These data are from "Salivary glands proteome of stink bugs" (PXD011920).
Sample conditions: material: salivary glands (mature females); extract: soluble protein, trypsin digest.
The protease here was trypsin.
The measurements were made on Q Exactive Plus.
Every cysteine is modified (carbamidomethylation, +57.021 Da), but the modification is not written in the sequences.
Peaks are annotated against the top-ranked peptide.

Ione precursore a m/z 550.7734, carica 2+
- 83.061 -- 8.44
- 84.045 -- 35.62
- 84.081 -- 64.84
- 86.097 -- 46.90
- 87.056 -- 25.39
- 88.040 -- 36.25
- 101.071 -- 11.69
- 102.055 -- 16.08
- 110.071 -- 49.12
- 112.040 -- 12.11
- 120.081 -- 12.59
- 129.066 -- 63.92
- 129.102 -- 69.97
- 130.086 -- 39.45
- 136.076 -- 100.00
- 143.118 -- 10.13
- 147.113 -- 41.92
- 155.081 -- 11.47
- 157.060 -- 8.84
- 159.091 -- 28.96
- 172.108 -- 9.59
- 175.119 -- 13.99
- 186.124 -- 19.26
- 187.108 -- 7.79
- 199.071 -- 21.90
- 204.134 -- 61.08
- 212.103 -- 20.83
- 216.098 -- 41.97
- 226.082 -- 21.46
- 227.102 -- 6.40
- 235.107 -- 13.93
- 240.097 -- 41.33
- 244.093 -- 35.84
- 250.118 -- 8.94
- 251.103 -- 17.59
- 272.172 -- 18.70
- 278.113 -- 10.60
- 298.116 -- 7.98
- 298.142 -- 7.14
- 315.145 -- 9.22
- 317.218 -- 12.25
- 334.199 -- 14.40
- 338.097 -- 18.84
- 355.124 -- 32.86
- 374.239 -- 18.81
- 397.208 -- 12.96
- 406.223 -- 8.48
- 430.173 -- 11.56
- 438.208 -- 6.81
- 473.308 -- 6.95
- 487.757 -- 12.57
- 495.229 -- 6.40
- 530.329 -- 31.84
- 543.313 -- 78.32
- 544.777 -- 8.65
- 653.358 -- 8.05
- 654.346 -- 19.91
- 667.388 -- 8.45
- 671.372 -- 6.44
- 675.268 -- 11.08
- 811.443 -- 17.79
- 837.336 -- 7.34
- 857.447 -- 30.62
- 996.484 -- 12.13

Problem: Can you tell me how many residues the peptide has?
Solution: Length: 9 residues.

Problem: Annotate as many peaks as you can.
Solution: y1 +K at 147.113 | y3 +AV at 317.218 | y5 +PE at 543.313 | y6 +Q at 671.372 | y7 +W at 857.447 | b2 +NE at 244.093 | b3 +W at 430.173 | y1-H2O at 129.102 | y1-NH3 at 130.086 | y6-H2O at 653.358 | y6-NH3 at 654.346 | b2-H2O at 226.082 | a1 at 87.056 | a2 at 216.098 | int. PEA at 298.142 | int. PEAV at 397.208 | E-H2O immonium at 84.045 | K-NH3 immonium at 84.081 | Q immonium at 101.071 | E immonium at 102.055 | W immonium at 159.091

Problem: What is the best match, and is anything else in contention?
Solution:
#1 NEWQPEAVK (high, 99%)